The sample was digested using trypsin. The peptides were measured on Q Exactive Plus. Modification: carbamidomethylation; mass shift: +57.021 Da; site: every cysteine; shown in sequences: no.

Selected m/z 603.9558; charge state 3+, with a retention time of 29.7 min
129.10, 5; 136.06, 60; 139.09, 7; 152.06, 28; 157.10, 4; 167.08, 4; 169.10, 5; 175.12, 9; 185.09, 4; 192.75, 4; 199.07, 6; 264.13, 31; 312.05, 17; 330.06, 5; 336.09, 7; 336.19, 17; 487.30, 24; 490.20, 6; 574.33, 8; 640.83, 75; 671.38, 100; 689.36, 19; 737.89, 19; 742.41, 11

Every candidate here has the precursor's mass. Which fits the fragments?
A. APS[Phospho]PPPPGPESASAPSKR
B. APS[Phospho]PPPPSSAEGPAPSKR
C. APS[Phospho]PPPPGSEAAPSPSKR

C (APS[Phospho]PPPPGSEAAPSPSKR). b and y ions that find a matching peak: 7 for A, 7 for B and 11 for C.

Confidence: 99%
Interpreted peaks: internal-PS-CO = 157.10, internal-PS-H2O = 167.08, b(2) = 169.10, y(1) = 175.12, internal-PS = 185.09, b(3) = 336.09, y(6)^2 = 336.19, y(4) = 487.30, y(5) = 574.33, y(13)^2 = 640.83, y(6) = 671.38, y(14)^2 = 689.36, y(15)^2 = 737.89, y(7) = 742.41